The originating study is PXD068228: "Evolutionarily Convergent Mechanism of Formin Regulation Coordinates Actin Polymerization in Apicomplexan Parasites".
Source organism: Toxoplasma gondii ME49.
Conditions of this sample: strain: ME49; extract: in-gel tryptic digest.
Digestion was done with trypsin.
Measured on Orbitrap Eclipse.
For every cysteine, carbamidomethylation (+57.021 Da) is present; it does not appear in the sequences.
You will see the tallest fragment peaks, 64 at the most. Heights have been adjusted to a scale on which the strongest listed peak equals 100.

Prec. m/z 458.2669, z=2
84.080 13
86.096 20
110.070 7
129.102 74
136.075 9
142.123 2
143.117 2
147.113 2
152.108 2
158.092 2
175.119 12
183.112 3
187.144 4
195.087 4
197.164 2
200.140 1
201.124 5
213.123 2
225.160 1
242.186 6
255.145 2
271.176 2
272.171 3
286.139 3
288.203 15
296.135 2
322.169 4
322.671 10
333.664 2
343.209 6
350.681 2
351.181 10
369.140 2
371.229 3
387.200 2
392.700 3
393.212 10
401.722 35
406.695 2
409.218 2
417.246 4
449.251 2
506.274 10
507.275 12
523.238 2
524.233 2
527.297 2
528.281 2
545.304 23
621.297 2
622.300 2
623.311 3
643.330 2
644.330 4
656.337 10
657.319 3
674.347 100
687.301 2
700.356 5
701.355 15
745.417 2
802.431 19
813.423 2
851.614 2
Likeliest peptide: LKEQEIR (very high)
Modified residues: none; Formula: C39H70N12O13; Calculated mass: 914.5185 Da; Mass error: +0.8 ppm; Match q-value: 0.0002; Protein: Vacuolar ATP synthase subunit d, putative (TGME49_259010, A0A125YPI1); Residues: 361-367; Protein's organism: Toxoplasma gondii; Measured neutral mass: 914.519 Da; Residues whose order the peaks leave open: none
Ion assignments:
84.080 13 immonium K-17
86.096 20 immonium L/I
110.070 7 ?
129.102 74 ?
136.075 9 ?
142.123 2 ?
143.117 2 ?
147.113 2 ?
152.108 2 ?
158.092 2 y1-17
175.119 12 y1
183.112 3 ?
187.144 4 ?
195.087 4 ?
197.164 2 ?
200.140 1 ?
201.124 5 ?
213.123 2 ?
225.160 1 b2-17
242.186 6 b2
255.145 2 ?
271.176 2 y2-17
272.171 3 ?
286.139 3 ?
288.203 15 y2
296.135 2 ?
322.169 4 ?
322.671 10 ?
333.664 2 ?
343.209 6 ?
350.681 2 ?
351.181 10 ?
369.140 2 ?
371.229 3 b3
387.200 2 ?
392.700 3 ?
393.212 10 y6-17^2
401.722 35 y6^2
406.695 2 ?
409.218 2 ?
417.246 4 y3
449.251 2 ?
506.274 10 ?
507.275 12 ?
523.238 2 ?
524.233 2 ?
527.297 2 y4-18
528.281 2 y4-17
545.304 23 y4
621.297 2 ?
622.300 2 ?
623.311 3 ?
643.330 2 ?
644.330 4 ?
656.337 10 y5-18
657.319 3 y5-17
674.347 100 y5
687.301 2 ?
700.356 5 ?
701.355 15 ?
745.417 2 ?
802.431 19 ?
813.423 2 ?
851.614 2 ?